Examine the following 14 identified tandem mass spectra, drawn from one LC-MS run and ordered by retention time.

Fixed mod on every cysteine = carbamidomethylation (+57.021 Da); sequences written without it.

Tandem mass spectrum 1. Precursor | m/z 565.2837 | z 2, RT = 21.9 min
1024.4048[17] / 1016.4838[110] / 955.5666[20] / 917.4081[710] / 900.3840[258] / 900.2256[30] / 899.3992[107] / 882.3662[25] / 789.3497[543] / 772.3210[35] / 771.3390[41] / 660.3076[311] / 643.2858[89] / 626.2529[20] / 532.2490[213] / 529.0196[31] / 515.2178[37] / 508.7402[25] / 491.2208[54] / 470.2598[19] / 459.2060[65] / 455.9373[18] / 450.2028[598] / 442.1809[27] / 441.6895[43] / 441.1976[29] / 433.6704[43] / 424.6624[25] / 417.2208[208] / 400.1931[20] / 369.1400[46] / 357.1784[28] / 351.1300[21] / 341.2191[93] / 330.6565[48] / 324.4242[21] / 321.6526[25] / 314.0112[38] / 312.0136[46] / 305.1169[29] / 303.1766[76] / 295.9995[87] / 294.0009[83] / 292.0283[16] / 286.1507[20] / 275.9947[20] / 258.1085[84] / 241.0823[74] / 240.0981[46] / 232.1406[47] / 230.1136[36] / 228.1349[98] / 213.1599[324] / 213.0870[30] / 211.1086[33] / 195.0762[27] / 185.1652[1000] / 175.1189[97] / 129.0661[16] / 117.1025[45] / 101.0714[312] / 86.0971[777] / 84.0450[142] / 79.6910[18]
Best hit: IVQEQDNQR [99%]
Precursor mass error: +0.4 ppm; Bonds covered: 8 of 8; Protein: Type II pantothenate kinase (coaW, Q99SC8); Order not fixed by the main ion series: none
Matched peaks: imm E-18 = 84.0450; imm L/I = 86.0971; imm Q = 101.0714; y(1) = 175.1189; a(2) = 185.1652; b(2) = 213.1599; int(VQ) = 228.1349; int(QE-28) = 230.1136; int(QE-18) = 240.0981; int(QE) = 258.1085; y(2)-17 = 286.1507; y(2) = 303.1766; y(5)-18^2+ = 321.6526; y(5)^2+ = 330.6565; b(3) = 341.2191; int(VQE) = 357.1784; y(3)-17 = 400.1931; y(3) = 417.2208; y(7)-18^2+ = 450.2028; y(7)^2+ = 459.2060; b(4) = 470.2598; y(8)^2+ = 508.7402; y(4)-17 = 515.2178; y(4) = 532.2490; y(5)-17 = 643.2858; y(5) = 660.3076; y(6)-18 = 771.3390; y(6)-17 = 772.3210; y(6) = 789.3497; y(7)-18 = 899.3992; y(7)-17 = 900.3840; y(7) = 917.4081; y(8) = 1016.4838

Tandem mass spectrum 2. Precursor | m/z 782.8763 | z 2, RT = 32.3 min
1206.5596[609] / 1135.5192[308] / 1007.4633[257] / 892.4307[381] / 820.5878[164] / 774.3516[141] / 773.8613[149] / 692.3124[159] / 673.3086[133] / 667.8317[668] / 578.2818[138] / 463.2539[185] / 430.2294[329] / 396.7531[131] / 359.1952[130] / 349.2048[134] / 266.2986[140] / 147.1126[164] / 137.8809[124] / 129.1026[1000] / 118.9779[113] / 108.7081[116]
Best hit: TEKAQDSLNDNTTK [99%]
Precursor mass error: +0.3 ppm; Bonds covered: 10 of 13; Order not fixed by the main ion series: T1-E2, S7-L8
Matched peaks: y(1)-18 = 129.1026; y(1) = 147.1126; y(3) = 349.2048; b(3) = 359.1952; b(4) = 430.2294; y(4) = 463.2539; y(5) = 578.2818; y(12)^2+ = 667.8317; b(6) = 673.3086; y(6) = 692.3124; p-18^2+ = 773.8613; p-17^2+ = 774.3516; y(8) = 892.4307; y(9) = 1007.4633; y(10) = 1135.5192; y(11) = 1206.5596

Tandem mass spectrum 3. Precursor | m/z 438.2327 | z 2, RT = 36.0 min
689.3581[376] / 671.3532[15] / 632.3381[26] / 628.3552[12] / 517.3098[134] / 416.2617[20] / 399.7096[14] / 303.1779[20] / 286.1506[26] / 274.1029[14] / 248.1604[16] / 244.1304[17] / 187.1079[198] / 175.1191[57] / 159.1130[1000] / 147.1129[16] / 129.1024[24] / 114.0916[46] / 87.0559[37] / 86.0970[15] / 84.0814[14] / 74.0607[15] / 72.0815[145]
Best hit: SVGSVANNK [90%]
Precursor mass error: +0.0 ppm; Bonds covered: 3 of 8; Order not fixed by the main ion series: S1-V2, S4-N8
Matched peaks: imm V = 72.0815; imm K-17 = 84.0814; imm N = 87.0559; y(1)-18 = 129.1024; y(1) = 147.1129; a(2) = 159.1130; b(2) = 187.1079; b(3) = 244.1304; y(6) = 632.3381; y(7)-18 = 671.3532; y(7) = 689.3581

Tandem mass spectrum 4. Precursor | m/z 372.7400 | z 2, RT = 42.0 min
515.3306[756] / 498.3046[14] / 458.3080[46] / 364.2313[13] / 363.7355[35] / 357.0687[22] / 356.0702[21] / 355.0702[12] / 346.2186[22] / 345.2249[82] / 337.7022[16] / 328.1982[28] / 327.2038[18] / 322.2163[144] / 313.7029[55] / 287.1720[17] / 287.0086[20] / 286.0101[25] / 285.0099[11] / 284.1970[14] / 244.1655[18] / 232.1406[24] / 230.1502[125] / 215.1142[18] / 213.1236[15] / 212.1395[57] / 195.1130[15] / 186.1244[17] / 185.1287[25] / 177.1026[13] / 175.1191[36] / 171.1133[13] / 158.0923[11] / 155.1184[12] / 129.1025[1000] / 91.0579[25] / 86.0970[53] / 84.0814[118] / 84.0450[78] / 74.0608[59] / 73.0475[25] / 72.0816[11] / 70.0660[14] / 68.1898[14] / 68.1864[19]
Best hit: TKGILGR [99%]
Precursor mass error: +0.1 ppm; Bonds covered: 6 of 6; Protein: Large ribosomal subunit protein uL3 (rplC, P60448); Order not fixed by the main ion series: none
Matched peaks: a(1) = 74.0608; imm K-17 = 84.0814; imm L/I = 86.0970; y(1)-17 = 158.0923; int(GI) = 171.1133; y(1) = 175.1191; int(KG) = 186.1244; b(2)-18 = 212.1395; b(2)-17 = 213.1236; y(2)-17 = 215.1142; b(2) = 230.1502; y(2) = 232.1406; int(GIL) = 284.1970; b(3) = 287.1720; y(6)-17^2+ = 313.7029; y(6)^2+ = 322.2163; y(3)-17 = 328.1982; y(3) = 345.2249; p-18^2+ = 363.7355; p-17^2+ = 364.2313; y(4) = 458.3080; y(5)-17 = 498.3046; y(5) = 515.3306

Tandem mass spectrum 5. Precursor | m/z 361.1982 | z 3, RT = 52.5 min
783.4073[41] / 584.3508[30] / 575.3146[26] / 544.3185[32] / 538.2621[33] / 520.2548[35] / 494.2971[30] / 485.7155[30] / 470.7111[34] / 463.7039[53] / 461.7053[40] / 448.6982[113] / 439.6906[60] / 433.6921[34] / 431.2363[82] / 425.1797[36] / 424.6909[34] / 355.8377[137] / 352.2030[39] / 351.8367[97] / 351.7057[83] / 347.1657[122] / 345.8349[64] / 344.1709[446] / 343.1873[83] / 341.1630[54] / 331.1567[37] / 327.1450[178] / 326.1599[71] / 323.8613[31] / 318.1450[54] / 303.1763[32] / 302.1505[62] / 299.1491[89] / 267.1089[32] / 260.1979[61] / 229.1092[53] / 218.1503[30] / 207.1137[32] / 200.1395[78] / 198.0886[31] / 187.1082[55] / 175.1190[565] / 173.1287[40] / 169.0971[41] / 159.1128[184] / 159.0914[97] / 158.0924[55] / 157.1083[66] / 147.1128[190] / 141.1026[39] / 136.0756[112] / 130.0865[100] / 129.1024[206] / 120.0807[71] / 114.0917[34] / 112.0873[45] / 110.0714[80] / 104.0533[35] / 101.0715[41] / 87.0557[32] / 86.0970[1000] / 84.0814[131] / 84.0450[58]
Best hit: HEASIIQQR [95%]
Precursor mass error: +4.8 ppm; Bonds covered: 6 of 8; Order not fixed by the main ion series: H1-E2, A3-S4
Matched peaks: imm E-18 = 84.0450; imm L/I = 86.0970; imm Q = 101.0715; imm H = 110.0714; imm R-17 = 112.0873; y(1)-18 = 157.1083; y(1)-17 = 158.0924; y(1) = 175.1190; b(2) = 267.1089; y(2) = 303.1763; b(4) = 425.1797; y(3) = 431.2363; b(5)-18 = 520.2548; b(5) = 538.2621; y(4) = 544.3185

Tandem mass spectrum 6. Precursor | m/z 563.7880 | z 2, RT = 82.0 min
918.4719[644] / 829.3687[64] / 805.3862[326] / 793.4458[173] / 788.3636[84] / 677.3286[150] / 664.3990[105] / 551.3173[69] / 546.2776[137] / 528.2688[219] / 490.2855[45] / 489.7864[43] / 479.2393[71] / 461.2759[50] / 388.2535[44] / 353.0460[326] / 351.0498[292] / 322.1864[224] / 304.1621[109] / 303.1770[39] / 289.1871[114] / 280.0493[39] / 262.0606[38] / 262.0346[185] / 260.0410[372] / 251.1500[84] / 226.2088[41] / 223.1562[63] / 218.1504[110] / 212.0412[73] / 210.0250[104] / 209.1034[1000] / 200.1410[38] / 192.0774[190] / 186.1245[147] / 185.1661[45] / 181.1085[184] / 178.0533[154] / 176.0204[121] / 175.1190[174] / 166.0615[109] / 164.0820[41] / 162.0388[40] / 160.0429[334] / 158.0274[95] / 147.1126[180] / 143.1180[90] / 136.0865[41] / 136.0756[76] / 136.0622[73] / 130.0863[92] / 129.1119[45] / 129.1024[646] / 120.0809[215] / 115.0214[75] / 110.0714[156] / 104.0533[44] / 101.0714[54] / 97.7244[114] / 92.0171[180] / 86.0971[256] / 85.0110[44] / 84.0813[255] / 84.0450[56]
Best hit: AHLQMLEER [99%]
Precursor mass error: +1.2 ppm; Bonds covered: 6 of 8; Protein: Threonine--tRNA ligase (thrS, P67584); Order not fixed by the main ion series: M5-E7
Matched peaks: imm E-18 = 84.0450; imm L/I = 86.0971; imm Q = 101.0714; imm M = 104.0533; imm H = 110.0714; imm R = 129.1119; y(1) = 175.1190; a(2) = 181.1085; b(2) = 209.1034; y(2) = 304.1621; b(3) = 322.1864; y(8)^2+ = 528.2688; y(5) = 677.3286; y(6)-17 = 788.3636; y(6) = 805.3862; y(7) = 918.4719

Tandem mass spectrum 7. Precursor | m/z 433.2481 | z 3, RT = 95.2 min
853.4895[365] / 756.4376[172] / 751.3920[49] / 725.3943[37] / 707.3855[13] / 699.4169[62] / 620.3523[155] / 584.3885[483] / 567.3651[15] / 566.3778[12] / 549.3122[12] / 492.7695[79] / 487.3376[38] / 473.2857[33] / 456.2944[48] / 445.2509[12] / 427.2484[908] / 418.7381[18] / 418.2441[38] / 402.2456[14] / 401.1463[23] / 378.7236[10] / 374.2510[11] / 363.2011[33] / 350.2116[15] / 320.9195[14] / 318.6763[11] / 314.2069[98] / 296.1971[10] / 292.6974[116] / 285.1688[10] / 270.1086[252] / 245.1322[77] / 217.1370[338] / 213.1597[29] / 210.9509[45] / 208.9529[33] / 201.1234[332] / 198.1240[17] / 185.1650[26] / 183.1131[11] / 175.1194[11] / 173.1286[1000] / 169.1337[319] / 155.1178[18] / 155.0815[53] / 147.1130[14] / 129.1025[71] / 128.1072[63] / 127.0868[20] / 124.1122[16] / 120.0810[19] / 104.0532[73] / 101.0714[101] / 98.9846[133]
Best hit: TVLMPGDPLRAK [99%]
Precursor mass error: +0.1 ppm; Bonds covered: 9 of 11; Order not fixed by the main ion series: T1-V2, R10-A11
Matched peaks: imm M = 104.0532; int(PG-28) = 127.0868; y(1)-18 = 129.1025; y(1) = 147.1130; int(PG) = 155.0815; a(2) = 173.1286; b(2)-18 = 183.1131; int(VL-28) = 185.1650; b(2) = 201.1234; int(VL) = 213.1597; int(LM-28) = 217.1370; int(LM) = 245.1322; int(PGD) = 270.1086; y(5)^2+ = 292.6974; b(3)-18 = 296.1971; b(3) = 314.2069; y(6)^2+ = 350.2116; y(3) = 374.2510; y(7)^2+ = 378.7236; int(MPGD) = 401.1463; y(8)-18^2+ = 418.2441; y(8)-17^2+ = 418.7381; y(8)^2+ = 427.2484; b(4) = 445.2509; y(4) = 487.3376; y(9)^2+ = 492.7695; y(10)^2+ = 549.3122; y(5)-17 = 567.3651; y(5) = 584.3885; y(6) = 699.4169; y(7) = 756.4376; y(8) = 853.4895

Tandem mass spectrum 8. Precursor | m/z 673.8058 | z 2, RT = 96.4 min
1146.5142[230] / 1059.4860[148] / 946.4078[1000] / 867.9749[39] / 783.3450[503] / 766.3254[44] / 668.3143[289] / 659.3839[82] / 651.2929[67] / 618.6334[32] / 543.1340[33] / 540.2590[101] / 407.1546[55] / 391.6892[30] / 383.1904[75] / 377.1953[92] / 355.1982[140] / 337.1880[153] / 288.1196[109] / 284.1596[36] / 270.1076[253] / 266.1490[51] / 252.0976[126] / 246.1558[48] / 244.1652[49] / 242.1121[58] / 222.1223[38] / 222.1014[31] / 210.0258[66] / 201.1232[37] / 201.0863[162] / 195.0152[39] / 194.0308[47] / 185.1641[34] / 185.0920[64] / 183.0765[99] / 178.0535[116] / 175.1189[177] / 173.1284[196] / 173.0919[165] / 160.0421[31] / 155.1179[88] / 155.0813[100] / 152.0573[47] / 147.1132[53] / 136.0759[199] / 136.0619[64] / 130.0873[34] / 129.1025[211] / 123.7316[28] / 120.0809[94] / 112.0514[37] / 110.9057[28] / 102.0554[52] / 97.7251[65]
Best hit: EASIYDQYMAR [99%]
Precursor mass error: -0.2 ppm; Bonds covered: 9 of 10; Order not fixed by the main ion series: E1-A2
Matched peaks: a(1) = 102.0554; imm Y = 136.0759; a(2) = 173.0919; int(SI-28) = 173.1284; y(1) = 175.1189; b(2)-18 = 183.0765; b(2) = 201.0863; int(SI) = 201.1232; y(2) = 246.1558; b(3)-18 = 270.1076; b(3) = 288.1196; y(3) = 377.1953; b(4)-18 = 383.1904; int(YDQ) = 407.1546; y(4) = 540.2590; y(5)-17 = 651.2929; y(5) = 668.3143; y(6)-17 = 766.3254; y(6) = 783.3450; y(7) = 946.4078; y(8) = 1059.4860; y(9) = 1146.5142

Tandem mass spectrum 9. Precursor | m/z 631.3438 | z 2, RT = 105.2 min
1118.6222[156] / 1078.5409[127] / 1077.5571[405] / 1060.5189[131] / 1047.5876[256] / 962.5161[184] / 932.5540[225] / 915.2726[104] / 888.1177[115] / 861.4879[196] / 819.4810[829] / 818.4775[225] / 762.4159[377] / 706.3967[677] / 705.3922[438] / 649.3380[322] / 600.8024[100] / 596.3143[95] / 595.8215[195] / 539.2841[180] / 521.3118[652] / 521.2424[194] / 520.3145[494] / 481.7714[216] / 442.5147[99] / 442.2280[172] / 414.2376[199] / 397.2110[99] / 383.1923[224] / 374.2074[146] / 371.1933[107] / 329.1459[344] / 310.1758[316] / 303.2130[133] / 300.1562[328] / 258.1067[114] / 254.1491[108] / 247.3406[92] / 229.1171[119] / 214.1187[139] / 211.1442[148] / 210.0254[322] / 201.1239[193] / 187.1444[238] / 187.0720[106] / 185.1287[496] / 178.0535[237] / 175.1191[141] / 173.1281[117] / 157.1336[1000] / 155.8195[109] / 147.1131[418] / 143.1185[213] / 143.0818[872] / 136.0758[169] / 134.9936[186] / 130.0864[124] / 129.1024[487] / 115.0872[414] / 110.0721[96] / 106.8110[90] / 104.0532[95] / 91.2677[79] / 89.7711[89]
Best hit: ALDTVIKNMEK [99%]
Precursor mass error: -1.4 ppm; Bonds covered: 8 of 10; Order not fixed by the main ion series: N8-E10
Matched peaks: imm M = 104.0532; y(1)-18 = 129.1024; y(1)-17 = 130.0864; y(1) = 147.1131; a(2) = 157.1336; b(2) = 185.1287; b(3) = 300.1562; b(4)-18 = 383.1923; y(8)^2+ = 481.7714; y(4) = 521.2424; y(9)^2+ = 539.2841; y(10)^2+ = 595.8215; y(5) = 649.3380; y(6) = 762.4159; y(7) = 861.4879; y(9)-17 = 1060.5189; y(9) = 1077.5571
Likely also present: AAADLLGQPLYK, charge 2, m/z 630.35; its peaks: b(2) = 143.0818; b(3) = 214.1187; y(2) = 310.1758; b(4) = 329.1459; b(5) = 442.2280; y(4) = 520.3145; y(6) = 705.3922; y(7) = 818.4775

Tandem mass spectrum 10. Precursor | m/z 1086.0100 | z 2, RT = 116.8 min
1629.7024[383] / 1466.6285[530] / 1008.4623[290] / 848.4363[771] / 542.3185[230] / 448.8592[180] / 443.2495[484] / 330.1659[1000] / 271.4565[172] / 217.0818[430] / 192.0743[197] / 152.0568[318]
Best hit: SEIIVYTQNDCPPCTFVK [90%]
Precursor mass error: -0.9 ppm; Bonds covered: 7 of 17; Order not fixed by the main ion series: S1-E2, T7-D10, P12-K18
Matched peaks: b(2) = 217.0818; b(3) = 330.1659; b(4) = 443.2495; b(5) = 542.3185; y(7) = 848.4363; y(8) = 1008.4623; y(12) = 1466.6285; y(13) = 1629.7024

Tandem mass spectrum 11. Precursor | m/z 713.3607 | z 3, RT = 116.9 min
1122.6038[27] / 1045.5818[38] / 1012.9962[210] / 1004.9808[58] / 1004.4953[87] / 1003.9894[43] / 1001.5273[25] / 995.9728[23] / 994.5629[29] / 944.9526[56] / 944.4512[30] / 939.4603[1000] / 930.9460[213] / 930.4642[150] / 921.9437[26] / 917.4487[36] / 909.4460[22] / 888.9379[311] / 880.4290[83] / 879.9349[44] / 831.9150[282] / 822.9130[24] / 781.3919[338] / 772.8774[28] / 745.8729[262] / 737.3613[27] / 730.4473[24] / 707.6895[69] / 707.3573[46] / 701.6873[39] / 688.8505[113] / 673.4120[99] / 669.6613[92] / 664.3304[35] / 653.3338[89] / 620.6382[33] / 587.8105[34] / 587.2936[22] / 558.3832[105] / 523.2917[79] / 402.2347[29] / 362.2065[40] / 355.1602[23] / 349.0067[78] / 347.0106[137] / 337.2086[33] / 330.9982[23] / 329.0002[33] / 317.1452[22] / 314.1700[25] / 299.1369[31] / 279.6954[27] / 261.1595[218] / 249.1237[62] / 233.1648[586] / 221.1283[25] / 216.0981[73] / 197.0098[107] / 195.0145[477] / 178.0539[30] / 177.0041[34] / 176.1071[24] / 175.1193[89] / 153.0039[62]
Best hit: IFTNTANAMEGVTDDVKRR [99%]
Precursor mass error: +0.8 ppm; Bonds covered: 13 of 18; Order not fixed by the main ion series: G11-D14, V16-R18
Matched peaks: y(1) = 175.1193; int(TN) = 216.0981; int(FT-28) = 221.1283; a(2) = 233.1648; int(FT) = 249.1237; b(2) = 261.1595; y(4)^2+ = 279.6954; int(TNT-18) = 299.1369; int(TNT) = 317.1452; y(5)^2+ = 337.2086; b(3) = 362.2065; y(9)^2+ = 523.2917; y(4) = 558.3832; y(10)^2+ = 587.8105; y(11)^2+ = 653.3338; y(5) = 673.4120; y(12)^2+ = 688.8505; p-18^3+ = 707.3573; p-17^3+ = 707.6895; y(13)-17^2+ = 737.3613; y(13)^2+ = 745.8729; y(14)-17^2+ = 772.8774; y(14)^2+ = 781.3919; y(15)-18^2+ = 822.9130; y(15)^2+ = 831.9150; y(16)-18^2+ = 879.9349; y(16)-17^2+ = 880.4290; y(16)^2+ = 888.9379; y(17)-18^2+ = 930.4642; y(17)-17^2+ = 930.9460; y(17)^2+ = 939.4603; y(18)-18^2+ = 1003.9894; y(18)-18^2+ 13C = 1004.4953; y(18)^2+ = 1012.9962; y(9) = 1045.5818

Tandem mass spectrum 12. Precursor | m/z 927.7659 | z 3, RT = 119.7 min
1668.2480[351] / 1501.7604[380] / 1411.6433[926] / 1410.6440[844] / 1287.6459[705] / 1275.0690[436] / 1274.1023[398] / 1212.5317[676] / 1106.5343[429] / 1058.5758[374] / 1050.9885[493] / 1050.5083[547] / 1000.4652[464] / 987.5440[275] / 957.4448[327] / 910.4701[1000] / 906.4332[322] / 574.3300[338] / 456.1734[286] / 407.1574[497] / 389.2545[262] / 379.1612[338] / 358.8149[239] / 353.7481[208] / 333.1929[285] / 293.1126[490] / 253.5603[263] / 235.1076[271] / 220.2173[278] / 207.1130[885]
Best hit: YAGDYIVSTSEGKPTPGYESTNMWK [90%]
Precursor mass error: +4.3 ppm; Bonds covered: 8 of 24; Order not fixed by the main ion series: Y1-A2, G3-D4, I6-V7, S8-T9, S10-K13, P14-T15, P16-M23, W24-K25
Matched peaks: a(2) = 207.1130; b(2) = 235.1076; y(2) = 333.1929; a(4) = 379.1612; b(4) = 407.1574; y(16)^2+ = 906.4332; y(18)^2+ = 1000.4652; y(20)^2+ = 1106.5343; y(10) = 1212.5317; y(23)^2+ = 1274.1023; y(12) = 1410.6440; y(12) 13C = 1411.6433

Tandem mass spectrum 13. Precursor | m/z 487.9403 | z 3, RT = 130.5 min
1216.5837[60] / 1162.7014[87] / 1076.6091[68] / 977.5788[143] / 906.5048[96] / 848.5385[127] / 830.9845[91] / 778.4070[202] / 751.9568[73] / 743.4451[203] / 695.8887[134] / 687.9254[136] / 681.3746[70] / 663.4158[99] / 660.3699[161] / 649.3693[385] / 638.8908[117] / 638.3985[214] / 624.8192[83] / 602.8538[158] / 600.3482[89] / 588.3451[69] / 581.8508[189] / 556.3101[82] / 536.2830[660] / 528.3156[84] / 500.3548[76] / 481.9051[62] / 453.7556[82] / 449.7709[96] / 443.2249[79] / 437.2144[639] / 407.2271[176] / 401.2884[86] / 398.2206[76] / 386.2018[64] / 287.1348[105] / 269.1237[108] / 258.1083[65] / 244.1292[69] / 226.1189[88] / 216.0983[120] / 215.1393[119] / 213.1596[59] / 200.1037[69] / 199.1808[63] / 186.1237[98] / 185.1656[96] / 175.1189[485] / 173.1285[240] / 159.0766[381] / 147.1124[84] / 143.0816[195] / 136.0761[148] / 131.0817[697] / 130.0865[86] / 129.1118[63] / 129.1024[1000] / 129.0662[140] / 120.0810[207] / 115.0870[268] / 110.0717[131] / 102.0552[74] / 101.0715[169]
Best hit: AADKGIKEIVFDR [99%]
Precursor mass error: +0.2 ppm; Bonds covered: 11 of 12; Protein: Large ribosomal subunit protein uL18 (rplR, Q99S37); Order not fixed by the main ion series: F11-D12
Matched peaks: imm E = 102.0552; a(2) = 115.0870; imm F = 120.0810; imm R = 129.1118; b(2) = 143.0816; y(1) = 175.1189; b(3) = 258.1083; b(4) = 386.2018; b(8)-18^2+ = 398.2206; b(8)^2+ = 407.2271; y(3) = 437.2144; b(5) = 443.2249; y(7)^2+ = 453.7556; a(6) = 528.3156; y(4) = 536.2830; b(6) = 556.3101; y(10)^2+ = 602.8538; y(5) = 649.3693; y(11)^2+ = 660.3699; y(12)^2+ = 695.8887; y(6) = 778.4070; y(7) = 906.5048; y(9) = 1076.6091
Likely also present: SAGASAQVLGKEGKYVLIR, charge 4, m/z 487.53; its peaks: b(2) = 159.0766; b(3) = 216.0983; b(4) = 287.1348; y(3) = 401.2884; y(4) = 500.3548; y(5) = 663.4158; y(7) = 848.5385; y(8) = 977.5788; y(10) = 1162.7014

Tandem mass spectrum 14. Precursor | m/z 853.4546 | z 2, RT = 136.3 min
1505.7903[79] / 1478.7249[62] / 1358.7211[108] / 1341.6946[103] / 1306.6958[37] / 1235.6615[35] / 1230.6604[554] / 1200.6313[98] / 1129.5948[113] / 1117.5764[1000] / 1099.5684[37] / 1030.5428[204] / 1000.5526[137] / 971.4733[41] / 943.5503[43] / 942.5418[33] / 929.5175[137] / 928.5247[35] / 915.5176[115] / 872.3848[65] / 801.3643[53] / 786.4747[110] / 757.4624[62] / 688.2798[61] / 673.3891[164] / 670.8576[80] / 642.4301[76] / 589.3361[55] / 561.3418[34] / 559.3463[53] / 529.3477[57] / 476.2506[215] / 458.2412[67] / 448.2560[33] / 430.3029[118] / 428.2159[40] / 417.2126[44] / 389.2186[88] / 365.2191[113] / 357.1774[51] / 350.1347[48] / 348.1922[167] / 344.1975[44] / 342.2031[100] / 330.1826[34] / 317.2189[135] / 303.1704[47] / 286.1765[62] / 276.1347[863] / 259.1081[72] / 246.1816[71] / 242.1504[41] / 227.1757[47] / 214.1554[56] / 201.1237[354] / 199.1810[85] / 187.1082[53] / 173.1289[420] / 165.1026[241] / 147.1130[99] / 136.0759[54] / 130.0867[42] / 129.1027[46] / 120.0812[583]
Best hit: SIFQISDEINELAVK [99%]
Precursor mass error: +0.7 ppm; Bonds covered: 13 of 14; Protein: Dihydrolipoyllysine-residue acetyltransferase component of pyruvate dehydrogenase complex (pdhC, Q59821); Order not fixed by the main ion series: S1-I2
Matched peaks: imm F = 120.0812; y(1)-18 = 129.1027; y(1)-17 = 130.0867; y(1) = 147.1130; a(2) = 173.1289; b(2) = 201.1237; int(QI-28) = 214.1554; int(QI) = 242.1504; y(2) = 246.1816; int(FQ) = 276.1347; y(3) = 317.2189; b(3)-18 = 330.1826; b(3) = 348.1922; int(EIN) = 357.1774; int(IFQ) = 389.2186; int(NELA) = 428.2159; y(4) = 430.3029; a(4) = 448.2560; b(4)-18 = 458.2412; b(4) = 476.2506; y(5) = 559.3463; a(5) = 561.3418; b(5) = 589.3361; y(12)-18^2+ = 670.8576; y(6) = 673.3891; y(7) = 786.4747; y(8) = 915.5176; y(9) = 1030.5428; y(10)-18 = 1099.5684; y(10) = 1117.5764; y(11) = 1230.6604; y(12)-17 = 1341.6946; y(12) = 1358.7211; y(13) = 1505.7903

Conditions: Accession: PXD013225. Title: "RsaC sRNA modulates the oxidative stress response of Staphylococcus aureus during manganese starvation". Sample from Staphylococcus aureus. Experimental condition: material: cytoplasmic proteins; method: label-free nanoLC-MS/MS. Digestion of the proteins employed trypsin.